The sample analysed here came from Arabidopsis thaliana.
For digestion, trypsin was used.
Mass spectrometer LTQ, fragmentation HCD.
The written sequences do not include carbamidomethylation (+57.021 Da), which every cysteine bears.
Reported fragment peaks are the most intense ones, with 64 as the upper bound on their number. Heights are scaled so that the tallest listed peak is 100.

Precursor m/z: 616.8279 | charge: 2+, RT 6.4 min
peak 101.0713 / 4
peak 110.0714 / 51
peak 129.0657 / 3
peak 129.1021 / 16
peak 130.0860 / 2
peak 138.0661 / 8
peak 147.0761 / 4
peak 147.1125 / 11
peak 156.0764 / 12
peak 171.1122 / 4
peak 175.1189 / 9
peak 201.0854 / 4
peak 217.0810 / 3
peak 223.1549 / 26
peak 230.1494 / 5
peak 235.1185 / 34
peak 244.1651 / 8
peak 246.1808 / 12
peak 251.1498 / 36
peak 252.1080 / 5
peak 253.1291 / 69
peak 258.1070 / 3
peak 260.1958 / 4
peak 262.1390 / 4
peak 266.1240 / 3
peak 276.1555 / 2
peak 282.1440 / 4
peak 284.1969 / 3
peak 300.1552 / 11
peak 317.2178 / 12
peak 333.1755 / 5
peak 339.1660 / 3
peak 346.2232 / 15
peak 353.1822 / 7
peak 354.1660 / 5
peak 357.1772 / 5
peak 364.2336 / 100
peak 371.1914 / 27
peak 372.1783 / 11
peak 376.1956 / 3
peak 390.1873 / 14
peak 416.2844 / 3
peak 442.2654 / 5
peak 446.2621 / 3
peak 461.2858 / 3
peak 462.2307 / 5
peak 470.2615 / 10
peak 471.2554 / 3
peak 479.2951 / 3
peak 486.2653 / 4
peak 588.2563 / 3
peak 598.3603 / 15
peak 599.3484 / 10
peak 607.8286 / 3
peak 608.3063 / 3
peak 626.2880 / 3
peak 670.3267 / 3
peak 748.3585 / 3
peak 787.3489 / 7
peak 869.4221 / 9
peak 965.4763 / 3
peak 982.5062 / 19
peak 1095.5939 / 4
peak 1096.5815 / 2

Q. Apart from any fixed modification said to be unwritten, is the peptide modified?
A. No, there is none to report.

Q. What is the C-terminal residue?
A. Lysine, symbol K.

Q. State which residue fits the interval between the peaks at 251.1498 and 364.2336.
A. Measured gap 113.0838 versus residue mass 113.0841: a match to leucine or isoleucine (L/I).

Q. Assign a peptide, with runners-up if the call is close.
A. HLIAQAHNGSGK (confidence 99%)

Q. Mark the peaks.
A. 101.0713 imm(Q); 110.0714 imm(H); 129.1021 y1-H2O; 130.0860 y1-NH3; 147.1125 y1; 223.1549 a2; 251.1498 b2; 252.1080 int. HN; 346.2232 b3-H2O; 364.2336 b3; 462.2307 y5; 607.8286 precursor-H2O++; 670.3267 y7; 869.4221 y9; 965.4763 y10-NH3; 982.5062 y10; 1095.5939 y11

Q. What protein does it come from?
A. DEAD-box ATP-dependent RNA helicase 38 (RH38, Q93ZG7), residues 133 to 144 (other genes whose proteins hold it: 3).